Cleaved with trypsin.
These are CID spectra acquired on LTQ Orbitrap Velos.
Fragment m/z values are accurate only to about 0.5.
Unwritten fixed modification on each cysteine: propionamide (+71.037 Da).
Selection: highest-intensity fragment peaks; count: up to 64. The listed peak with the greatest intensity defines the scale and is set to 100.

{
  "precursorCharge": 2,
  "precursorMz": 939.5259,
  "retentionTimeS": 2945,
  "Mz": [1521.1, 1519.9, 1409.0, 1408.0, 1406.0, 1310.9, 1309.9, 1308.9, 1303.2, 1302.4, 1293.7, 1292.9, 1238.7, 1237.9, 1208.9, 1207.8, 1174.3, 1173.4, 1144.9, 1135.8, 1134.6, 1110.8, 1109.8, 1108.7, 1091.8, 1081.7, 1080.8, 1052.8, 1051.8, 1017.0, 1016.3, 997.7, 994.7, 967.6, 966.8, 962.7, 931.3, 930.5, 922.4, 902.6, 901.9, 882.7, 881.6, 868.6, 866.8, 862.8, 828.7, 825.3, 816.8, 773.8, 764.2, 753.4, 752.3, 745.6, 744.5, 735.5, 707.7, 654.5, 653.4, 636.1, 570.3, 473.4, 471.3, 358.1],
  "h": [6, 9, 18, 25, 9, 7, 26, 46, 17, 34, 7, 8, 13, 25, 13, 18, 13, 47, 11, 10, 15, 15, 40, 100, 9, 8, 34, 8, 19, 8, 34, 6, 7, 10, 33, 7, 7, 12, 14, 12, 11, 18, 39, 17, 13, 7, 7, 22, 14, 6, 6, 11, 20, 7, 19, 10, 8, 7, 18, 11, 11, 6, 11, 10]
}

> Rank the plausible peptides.
#1 NDQIVTVGGIHGTIINVK | 0.99

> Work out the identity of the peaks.
1108.7 = y11; 1308.9 = y13; 1109.8 = y11 isotope; 881.6 = y8; 1309.9 = y13 isotope; 1408.0 = y14; 825.3 = y16++; 1051.8 = y10; 744.5 = y7; 1207.8 = y12; 882.7 = y8 isotope; 653.4 = b6-H2O; 1409.0 = y14 isotope; 1134.6 = b11; 1208.9 = y12 isotope; 930.5 = p-H2O++; 471.3 = b4; 570.3 = b5; 358.1 = b3; 1135.8 = b11 isotope; 1406.0 = b14; 1091.8 = y11-NH3; 1052.8 = y10 isotope; 1292.9 = b13; 745.6 = y7 isotope; 1293.7 = b13 isotope; 994.7 = y9; 473.4 = y4; 997.7 = b10

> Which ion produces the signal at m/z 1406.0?
The signal at m/z 1406.0 corresponds to b14, namely the first 14 residues (NDQIVTVGGIHGTI), charge 1+.

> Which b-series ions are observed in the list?
b3, b4, b5, b10, b11, b13 and b14.

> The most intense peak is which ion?
The signal at m/z 1108.7 is annotated y11: the last 11 residues (GGIHGTIINVK), charge 1+.